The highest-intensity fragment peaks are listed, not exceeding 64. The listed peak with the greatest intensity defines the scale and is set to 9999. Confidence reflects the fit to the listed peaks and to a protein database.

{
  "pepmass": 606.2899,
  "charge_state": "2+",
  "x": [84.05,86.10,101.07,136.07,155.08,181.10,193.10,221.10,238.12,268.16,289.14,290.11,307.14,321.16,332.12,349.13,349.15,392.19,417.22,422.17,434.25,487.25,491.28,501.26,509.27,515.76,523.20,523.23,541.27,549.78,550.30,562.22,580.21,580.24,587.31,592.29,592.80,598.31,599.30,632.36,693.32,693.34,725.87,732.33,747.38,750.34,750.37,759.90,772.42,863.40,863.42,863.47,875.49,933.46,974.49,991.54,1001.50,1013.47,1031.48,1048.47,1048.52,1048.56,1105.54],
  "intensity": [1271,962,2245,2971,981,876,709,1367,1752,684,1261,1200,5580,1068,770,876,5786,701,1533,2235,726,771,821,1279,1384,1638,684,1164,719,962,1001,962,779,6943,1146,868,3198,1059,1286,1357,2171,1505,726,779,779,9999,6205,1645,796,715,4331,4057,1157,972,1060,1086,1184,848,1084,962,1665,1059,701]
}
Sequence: YGQLGLGTDC[+57.0215]K, 0.99
Chemical formula: C51H82N14O18S
Calculated monoisotopic mass: 1210.5652 Da
Matched intensity: 50%
Cleavages seen: 9 of 10
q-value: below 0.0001
From protein: Probable E3 ubiquitin-protein ligase HERC4 (HERC4, Q5GLZ8)
Location: 166-176
Taxon: Homo sapiens
Residues the ladder does not order: C10-K11
Labelled peaks: 84.05 imm Q-NH3, 86.10 imm L/I, 101.07 imm Q, 193.10 a2+, 221.10 b2+, 290.11 y2-NH3+, 307.14 y2+, 321.16 a3+, 332.12 b3-NH3+, 349.15 b3+, 422.17 y3+, 487.25 y9-H2O++, 515.76 y10-H2O++, 523.23 y4+, 562.22 y5-H2O+, 580.24 y5+, 693.32 y6+, 732.33 y7-H2O+, 750.34 y7+, 863.42 y8+, 1031.48 y10-NH3+, 1048.52 y10+

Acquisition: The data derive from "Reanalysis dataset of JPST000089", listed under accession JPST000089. The sample was obtained from Homo sapiens. Sample conditions: strain: TIG-120; material: dermal fibroblast cells. The digest was prepared with trypsin. Spectrometer: TripleTOF 5600.